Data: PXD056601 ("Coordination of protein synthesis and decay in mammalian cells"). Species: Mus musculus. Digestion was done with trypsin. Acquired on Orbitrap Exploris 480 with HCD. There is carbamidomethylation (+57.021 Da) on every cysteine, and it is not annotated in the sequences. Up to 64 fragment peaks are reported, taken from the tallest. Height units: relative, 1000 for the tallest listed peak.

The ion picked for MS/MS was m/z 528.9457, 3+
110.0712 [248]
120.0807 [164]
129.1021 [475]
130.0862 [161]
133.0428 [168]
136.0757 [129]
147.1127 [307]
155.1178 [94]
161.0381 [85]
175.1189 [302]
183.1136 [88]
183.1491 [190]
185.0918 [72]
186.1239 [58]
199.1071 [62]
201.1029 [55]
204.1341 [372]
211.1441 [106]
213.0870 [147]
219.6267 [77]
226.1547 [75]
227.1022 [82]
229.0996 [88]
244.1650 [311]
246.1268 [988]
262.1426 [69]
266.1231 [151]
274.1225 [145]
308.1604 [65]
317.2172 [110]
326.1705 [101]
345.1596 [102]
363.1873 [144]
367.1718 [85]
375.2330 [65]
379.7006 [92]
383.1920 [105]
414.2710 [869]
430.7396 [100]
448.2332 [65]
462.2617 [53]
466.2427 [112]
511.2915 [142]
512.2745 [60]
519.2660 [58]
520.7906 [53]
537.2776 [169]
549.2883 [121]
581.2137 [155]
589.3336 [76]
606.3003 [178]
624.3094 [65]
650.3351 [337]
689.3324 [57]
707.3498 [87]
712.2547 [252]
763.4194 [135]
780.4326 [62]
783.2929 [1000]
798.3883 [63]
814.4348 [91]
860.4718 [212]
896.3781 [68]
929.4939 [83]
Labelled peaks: y1 (147.11), y2 (262.14), y3 (363.19), y5 (549.29), y6 (650.34), y7 (763.42), y8 (860.47), y8++ (430.74), b2 (266.12), b3 (367.17), b4 (466.24), b5 (537.28), b6 (624.31), y1-H2O (129.10), y1-NH3 (130.09), b4-H2O (448.23), b5-H2O (519.27), b6-H2O (606.30), b7-H2O (707.35), immonium H (110.07)
Proposed peptide: HQTVASTPLTSVTDK, probability 99%
PTMs: none
Calculated monoisotopic mass: 1583.8155 Da
Precursor mass error: -0.1 ppm
Explained intensity: 30%
Backbone bonds with an ion: 12 of 14
Protein match: Anillin (Anln, Q8K298)
Location: 472-486
Probably co-isolated: CIAMCMDR/2 at m/z 528.71, with y1 (175.12), b2 (274.12), b3 (345.16), y4 (581.21), y5 (712.25), y6 (783.29), y7 (896.38)